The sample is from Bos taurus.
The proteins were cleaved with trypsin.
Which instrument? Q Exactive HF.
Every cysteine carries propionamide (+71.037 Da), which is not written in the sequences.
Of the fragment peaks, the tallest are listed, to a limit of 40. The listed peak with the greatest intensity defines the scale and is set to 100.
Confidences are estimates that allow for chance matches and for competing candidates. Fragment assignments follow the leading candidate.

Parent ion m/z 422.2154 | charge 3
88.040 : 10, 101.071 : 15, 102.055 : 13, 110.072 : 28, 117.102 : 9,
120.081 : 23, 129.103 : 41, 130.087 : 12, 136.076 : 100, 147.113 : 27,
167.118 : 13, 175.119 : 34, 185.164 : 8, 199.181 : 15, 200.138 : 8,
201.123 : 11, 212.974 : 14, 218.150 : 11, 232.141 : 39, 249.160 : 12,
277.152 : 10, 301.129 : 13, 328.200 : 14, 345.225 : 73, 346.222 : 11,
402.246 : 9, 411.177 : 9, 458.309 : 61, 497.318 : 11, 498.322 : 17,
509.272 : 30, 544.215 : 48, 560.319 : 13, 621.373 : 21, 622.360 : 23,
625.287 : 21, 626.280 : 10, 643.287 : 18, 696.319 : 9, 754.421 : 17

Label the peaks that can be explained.
imm D at 88.040, imm Q at 101.071, imm H at 110.072, y1-18 at 129.103, y1-17 at 130.087, imm Y at 136.076, y1 at 147.113, y2-18 at 200.138, y2-17 at 201.123, y2 at 218.150, b2 at 301.129, b3-18 at 411.177, y4 at 509.272, b4 at 544.215, y5 at 622.360, b5 at 643.287

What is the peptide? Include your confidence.
HYQDVLYQAK (prob. 99%)
Probable second peptide in the scan: QKADEAYLIGR/3 at m/z 421.89, with y1 at 175.119, y2 at 232.141, b3 at 328.200, y3 at 345.225, y4 at 458.309, y5 at 621.373